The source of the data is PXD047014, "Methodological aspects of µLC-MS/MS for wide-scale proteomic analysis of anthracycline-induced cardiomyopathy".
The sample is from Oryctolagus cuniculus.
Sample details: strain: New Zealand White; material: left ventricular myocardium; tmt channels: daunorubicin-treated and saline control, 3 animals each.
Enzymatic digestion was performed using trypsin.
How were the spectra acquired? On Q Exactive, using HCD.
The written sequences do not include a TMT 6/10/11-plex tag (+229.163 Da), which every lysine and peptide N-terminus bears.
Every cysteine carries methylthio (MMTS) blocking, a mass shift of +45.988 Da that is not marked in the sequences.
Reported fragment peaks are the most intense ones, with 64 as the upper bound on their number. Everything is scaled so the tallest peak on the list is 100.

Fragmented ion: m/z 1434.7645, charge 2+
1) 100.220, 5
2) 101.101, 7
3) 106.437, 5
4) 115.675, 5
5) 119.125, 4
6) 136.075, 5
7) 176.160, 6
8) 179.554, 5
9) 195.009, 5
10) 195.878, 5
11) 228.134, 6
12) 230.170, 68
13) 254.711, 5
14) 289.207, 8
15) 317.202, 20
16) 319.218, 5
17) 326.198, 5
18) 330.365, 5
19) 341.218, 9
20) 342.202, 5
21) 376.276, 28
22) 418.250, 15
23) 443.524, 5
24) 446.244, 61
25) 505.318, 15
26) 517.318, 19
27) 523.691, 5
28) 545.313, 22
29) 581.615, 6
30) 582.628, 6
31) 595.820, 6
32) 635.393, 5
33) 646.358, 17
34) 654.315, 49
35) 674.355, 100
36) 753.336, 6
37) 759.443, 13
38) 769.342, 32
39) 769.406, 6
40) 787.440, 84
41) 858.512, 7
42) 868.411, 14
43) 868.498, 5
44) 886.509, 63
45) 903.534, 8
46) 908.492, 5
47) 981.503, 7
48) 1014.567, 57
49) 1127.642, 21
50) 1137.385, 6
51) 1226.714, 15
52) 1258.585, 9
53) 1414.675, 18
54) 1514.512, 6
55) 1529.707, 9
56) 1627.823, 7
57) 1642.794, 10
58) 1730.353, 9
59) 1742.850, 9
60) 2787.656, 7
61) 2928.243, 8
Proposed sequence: SEVELVQIVIDGVNYLVDCEK
Conf.: 99%
Molecular formula: C121[13C]8H212N26[15N]2O40S2
Theoretical neutral mass: 2867.5066 Da
Mass error: +2.7 ppm
Backbone bonds with an ion: 17 of 20
Protein match: Creatine kinase S-type, mitochondrial (CKMT2, O77814)
Position in protein: 379-399
Neutral mass: 2867.514 Da
Order not fixed by the main ion series: G12-Y15
Annotation: imm(Y) 136.08, int. VQ 228.13, whole tag 230.17, a1 289.21, b1 317.20, int. LVQ 341.22, int. VEL 342.20, y1 376.28, a2 418.25, b2 446.24, y2 505.32, a3 517.32, b3 545.31, a4 646.36, y3 654.32, b4 674.36, a5 759.44, y4 769.34, b5 787.44, a6 858.51, y5 868.41, b6-H2O 868.50, b6 886.51, y6 981.50, b7 1014.57, b8 1127.64, b9 1226.71, y10 1414.68, y11 1529.71, y12 1642.79